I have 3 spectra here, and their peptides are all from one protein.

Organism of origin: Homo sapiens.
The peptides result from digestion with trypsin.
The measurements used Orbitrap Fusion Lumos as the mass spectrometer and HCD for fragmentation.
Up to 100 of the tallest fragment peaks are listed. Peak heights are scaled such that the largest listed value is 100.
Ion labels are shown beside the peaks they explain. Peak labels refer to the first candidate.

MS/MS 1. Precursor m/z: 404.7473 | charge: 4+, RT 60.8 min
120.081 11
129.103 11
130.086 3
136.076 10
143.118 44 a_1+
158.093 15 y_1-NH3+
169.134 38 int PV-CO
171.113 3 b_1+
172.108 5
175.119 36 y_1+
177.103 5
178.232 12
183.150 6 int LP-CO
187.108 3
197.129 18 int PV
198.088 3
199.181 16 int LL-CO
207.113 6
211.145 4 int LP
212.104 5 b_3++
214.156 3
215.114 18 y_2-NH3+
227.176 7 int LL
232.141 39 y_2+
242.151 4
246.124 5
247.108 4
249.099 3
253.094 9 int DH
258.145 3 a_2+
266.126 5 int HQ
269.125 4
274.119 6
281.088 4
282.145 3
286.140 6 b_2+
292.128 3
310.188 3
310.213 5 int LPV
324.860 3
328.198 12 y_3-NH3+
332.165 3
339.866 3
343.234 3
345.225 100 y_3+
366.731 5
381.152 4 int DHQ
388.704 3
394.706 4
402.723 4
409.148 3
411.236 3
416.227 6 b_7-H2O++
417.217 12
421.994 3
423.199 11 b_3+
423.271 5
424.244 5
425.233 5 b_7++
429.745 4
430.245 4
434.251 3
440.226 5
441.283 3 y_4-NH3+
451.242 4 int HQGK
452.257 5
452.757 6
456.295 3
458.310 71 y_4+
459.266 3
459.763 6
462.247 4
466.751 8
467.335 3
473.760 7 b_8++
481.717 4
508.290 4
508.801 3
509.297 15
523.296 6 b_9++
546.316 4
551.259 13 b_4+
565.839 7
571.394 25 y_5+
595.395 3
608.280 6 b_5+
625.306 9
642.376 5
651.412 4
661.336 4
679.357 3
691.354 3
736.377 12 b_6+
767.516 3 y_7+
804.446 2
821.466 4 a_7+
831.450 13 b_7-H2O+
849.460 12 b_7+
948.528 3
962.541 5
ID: (cam)-IDHQGKLPVLLLGR (fairly confident)

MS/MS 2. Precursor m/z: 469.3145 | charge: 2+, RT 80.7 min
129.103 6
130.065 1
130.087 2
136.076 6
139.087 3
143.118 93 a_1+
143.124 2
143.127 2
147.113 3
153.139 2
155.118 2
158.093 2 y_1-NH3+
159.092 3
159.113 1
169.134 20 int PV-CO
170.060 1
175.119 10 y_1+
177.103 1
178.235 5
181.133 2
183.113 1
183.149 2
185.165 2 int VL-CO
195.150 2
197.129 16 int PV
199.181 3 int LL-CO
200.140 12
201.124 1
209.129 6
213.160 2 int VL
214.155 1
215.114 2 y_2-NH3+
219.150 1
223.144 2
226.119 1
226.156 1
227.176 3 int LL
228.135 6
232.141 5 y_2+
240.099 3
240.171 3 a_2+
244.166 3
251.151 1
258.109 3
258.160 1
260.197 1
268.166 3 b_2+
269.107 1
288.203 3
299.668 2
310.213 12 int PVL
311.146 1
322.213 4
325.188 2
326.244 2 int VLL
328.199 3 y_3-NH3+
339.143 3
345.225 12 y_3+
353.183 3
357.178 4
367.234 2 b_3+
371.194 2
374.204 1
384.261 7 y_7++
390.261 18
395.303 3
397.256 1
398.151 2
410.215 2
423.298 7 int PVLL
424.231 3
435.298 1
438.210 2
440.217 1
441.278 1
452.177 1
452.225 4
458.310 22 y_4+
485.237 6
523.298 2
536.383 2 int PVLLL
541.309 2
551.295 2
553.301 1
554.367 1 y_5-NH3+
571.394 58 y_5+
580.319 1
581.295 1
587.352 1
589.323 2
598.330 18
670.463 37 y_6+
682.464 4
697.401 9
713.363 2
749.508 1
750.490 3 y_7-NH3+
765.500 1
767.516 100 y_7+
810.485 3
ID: (cam)-LPVLLLGR (fairly confident)

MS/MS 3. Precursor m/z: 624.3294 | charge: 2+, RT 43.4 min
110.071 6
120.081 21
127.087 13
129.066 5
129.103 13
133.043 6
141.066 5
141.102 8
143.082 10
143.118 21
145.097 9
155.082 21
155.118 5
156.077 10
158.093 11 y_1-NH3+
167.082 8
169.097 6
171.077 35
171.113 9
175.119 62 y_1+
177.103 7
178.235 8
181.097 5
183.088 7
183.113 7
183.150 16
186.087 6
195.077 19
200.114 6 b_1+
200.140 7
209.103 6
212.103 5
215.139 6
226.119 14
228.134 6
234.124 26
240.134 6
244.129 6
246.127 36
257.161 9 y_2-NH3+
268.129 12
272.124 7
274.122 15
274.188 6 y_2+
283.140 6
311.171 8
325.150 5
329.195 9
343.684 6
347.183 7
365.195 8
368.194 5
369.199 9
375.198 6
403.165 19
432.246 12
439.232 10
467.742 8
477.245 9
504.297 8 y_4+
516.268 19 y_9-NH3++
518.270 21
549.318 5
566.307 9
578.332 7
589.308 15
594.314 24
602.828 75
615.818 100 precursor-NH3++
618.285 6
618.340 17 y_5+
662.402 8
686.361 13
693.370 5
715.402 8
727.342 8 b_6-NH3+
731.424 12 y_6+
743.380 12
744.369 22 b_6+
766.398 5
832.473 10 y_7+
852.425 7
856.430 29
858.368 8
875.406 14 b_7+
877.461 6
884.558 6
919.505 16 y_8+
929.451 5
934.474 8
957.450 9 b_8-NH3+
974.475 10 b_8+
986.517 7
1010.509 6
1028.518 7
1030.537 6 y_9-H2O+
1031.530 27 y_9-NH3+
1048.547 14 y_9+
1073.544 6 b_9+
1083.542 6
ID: (carb)-RESTLNMVVR (fairly confident)

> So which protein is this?
Serine protease HTRA1 (HTRA1, Q92743).

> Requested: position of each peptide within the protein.
IDHQGKLPVLLLGR (256-269), LPVLLLGR (262-269), RESTLNMVVR (454-463).

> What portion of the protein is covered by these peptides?
Covered: 24 of 480 residues = 5%.